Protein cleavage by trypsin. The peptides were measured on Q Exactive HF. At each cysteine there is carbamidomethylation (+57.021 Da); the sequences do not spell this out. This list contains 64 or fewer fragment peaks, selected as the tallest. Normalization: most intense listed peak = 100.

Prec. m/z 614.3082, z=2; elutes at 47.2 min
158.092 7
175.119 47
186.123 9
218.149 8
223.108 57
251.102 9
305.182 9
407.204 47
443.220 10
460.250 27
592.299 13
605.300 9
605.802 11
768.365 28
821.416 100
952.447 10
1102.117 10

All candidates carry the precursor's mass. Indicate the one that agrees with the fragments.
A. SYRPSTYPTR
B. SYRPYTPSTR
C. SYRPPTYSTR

Candidate B, SYRPYTPSTR.

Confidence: very high
Ion assignments:
| m/z | ion |
|---|---|
| 175.119 | y1 |
| 460.250 | y4 |
| 821.416 | y7 |
| 251.102 | b2 |
| 407.204 | b3 |
| 768.365 | b6 |
| 952.447 | b8 |
| 158.092 | y1-NH3 |
| 443.220 | y4-NH3 |
| 223.108 | a2 |
| 605.300 | prec-H2O^2+ |
| 605.802 | prec-NH3^2+ |